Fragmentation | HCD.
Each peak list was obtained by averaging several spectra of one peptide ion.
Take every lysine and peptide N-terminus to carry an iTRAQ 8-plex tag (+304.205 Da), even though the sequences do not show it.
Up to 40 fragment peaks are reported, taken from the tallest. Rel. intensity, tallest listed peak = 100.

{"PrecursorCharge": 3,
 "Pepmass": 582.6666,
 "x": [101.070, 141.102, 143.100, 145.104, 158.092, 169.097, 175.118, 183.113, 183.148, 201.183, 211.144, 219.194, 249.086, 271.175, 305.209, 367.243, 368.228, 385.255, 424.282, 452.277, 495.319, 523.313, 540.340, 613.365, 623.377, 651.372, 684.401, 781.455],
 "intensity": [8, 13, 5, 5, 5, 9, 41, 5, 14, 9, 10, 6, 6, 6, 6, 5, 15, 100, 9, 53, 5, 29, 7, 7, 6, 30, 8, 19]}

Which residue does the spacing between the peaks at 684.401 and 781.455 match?
Difference 97.054, in line with proline (P) (residue mass 97.053).

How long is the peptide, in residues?
Residue count: 13.

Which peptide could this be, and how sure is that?
FAQVTNPAIDPLR
ID confidence: very high, 99%

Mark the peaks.
175.118	y1
385.255	y3
613.365	y5
684.401	y6
781.455	y7
452.277	b1
523.313	b2
651.372	b3
158.092	y1-17
271.175	y2-17
367.243	y3-18
368.228	y3-17
424.282	a1
495.319	a2
623.377	a3
141.102	internal PA-28
169.097	internal PA
183.148	internal PL-28
211.144	internal PL
101.070	imm Q
305.209	tag ion

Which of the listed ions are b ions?
b1, b2 and b3.